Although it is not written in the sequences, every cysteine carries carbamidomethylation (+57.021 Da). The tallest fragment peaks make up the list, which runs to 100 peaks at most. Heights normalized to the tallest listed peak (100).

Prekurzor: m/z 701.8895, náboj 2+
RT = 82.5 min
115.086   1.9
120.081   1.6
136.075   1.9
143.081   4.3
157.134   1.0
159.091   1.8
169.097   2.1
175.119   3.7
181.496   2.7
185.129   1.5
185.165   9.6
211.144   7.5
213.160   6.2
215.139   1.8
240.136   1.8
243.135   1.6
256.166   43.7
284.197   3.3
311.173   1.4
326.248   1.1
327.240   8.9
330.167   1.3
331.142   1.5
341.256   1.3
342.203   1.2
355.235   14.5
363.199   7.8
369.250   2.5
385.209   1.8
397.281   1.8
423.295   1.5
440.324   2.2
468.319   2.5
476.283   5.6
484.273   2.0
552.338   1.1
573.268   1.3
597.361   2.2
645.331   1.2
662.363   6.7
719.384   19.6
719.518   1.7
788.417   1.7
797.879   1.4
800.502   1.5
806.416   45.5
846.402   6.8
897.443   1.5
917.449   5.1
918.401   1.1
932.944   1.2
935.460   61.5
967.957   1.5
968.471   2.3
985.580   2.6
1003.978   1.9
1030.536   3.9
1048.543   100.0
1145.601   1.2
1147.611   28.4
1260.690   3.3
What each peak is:
175.119,y1 +R
363.199,y3 +TS
476.283,y4 +I
662.363,y5 +W
719.384,y6 +G
806.416,y7 +S
935.460,y8 +E
1048.543,y9 +L
1147.611,y10 +V
1260.690,y11 +L
143.081,b2 +AA
256.166,b3 +L
355.235,b4 +V
468.319,b5 +L
597.361,b6 +E
645.331,y5-NH3
917.449,y8-H2O
1030.536,y9-H2O
115.086,a2
327.240,a4
440.324,a5
157.134,int. AL-CO
185.129,int. AL
185.165,int. LV-CO
213.160,int. LV
215.139,int. IT
243.135,int. LE
284.197,int. ALV
330.167,int. LES
331.142,int. SGW
342.203,int. VLE
397.281,int. ALVL
159.091,Imm-W
Sequence: AALVLESGWITSR
Confidence in the match: almost certain, 99%
Theoretical neutral mass: 1401.7616 Da; Explained intensity: 87%; Backbone bonds with an ion: 10 of 12; Species: Toxoplasma gondii; Precursor neutral mass: 1401.764 Da

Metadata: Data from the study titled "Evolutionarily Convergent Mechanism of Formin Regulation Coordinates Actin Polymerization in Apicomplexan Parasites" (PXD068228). Organism(s): Toxoplasma gondii ME49. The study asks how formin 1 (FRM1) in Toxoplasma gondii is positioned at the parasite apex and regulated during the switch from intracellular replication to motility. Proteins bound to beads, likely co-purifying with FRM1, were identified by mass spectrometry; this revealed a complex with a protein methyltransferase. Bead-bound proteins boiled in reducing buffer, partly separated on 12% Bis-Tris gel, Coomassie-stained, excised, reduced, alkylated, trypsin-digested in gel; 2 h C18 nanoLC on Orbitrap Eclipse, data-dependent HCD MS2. Conditions of this sample: strain: ME49; extract: in-gel tryptic digest. Protease for the digest: trypsin. Acquisition instrument: Orbitrap Eclipse.